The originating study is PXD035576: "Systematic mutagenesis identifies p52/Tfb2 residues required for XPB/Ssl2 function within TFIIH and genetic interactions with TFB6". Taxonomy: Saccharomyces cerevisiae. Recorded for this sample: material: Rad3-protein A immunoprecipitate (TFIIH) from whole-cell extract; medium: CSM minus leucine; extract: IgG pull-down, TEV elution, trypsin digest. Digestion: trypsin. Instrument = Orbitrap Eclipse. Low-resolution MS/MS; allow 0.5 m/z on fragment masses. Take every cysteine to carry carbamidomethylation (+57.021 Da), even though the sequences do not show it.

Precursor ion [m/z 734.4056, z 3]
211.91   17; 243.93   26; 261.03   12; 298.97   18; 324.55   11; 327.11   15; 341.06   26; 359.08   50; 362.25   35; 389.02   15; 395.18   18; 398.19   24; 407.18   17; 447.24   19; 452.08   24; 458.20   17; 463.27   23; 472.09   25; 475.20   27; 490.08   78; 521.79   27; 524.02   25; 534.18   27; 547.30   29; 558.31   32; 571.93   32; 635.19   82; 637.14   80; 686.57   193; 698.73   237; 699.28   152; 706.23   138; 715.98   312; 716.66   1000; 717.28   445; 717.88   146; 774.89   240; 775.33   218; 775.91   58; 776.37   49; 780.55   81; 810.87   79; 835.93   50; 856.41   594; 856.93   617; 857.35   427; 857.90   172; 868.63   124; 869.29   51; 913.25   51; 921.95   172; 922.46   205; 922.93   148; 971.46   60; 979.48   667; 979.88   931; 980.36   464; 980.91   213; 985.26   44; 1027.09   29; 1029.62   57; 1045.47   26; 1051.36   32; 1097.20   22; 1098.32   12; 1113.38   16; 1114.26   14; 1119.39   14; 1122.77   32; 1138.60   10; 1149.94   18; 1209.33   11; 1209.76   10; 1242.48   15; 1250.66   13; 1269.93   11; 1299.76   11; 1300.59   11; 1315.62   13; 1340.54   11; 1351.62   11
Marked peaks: y3 398.19, y12 2+ 717.28, y13 2+ 774.89, y14 2+ 856.93, y15 2+ 922.46, y16 2+ 979.88, y17 3+ 686.57, b4 359.08, b12 1351.62, b4-H2O 341.06, b6-H2O 635.19, b14-H2O 2+ 780.55
Shortlist:
1. SGVDMYDPLFLLLLIIHNK (90%)
Cleavages seen: 8 of 18 | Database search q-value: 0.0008 | Organism: Saccharomyces cerevisiae | Stretches of unproven order: S1-G2, P8-L12, H17-K19